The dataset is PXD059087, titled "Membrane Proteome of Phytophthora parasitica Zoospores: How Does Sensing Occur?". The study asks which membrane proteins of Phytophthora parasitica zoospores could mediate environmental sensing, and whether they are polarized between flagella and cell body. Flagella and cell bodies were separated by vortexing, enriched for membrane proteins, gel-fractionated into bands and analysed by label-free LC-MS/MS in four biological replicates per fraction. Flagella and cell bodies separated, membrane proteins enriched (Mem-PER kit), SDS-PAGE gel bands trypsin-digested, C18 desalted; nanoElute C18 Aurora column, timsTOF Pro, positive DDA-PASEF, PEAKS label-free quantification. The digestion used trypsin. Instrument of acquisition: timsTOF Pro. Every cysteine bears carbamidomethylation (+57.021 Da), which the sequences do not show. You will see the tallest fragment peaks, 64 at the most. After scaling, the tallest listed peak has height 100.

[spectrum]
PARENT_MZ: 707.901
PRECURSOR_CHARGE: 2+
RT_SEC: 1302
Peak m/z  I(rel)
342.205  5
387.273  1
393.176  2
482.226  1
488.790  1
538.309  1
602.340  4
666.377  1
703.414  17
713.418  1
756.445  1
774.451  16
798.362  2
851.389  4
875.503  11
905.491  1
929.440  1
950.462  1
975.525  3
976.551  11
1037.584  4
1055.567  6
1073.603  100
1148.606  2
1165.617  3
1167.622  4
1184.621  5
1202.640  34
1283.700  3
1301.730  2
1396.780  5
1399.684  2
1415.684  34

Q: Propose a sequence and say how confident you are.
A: {"IVEPTTATNTLVR": "confident, 99%"}

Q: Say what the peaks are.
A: 342.21 = b3; 387.27 = y3; 703.41 = y6; 756.45 = y7-H2O; 774.45 = y7; 875.50 = y8; 976.55 = y9; 1073.60 = y10; 1184.62 = y11-H2O; 1202.64 = y11; 1283.70 = y12-H2O; 1301.73 = y12

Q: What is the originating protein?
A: Major Facilitator Superfamily (MFS) (AM587_10001340, W2JDY4), residues 303 to 315; it is shared, with other genes numbering 1.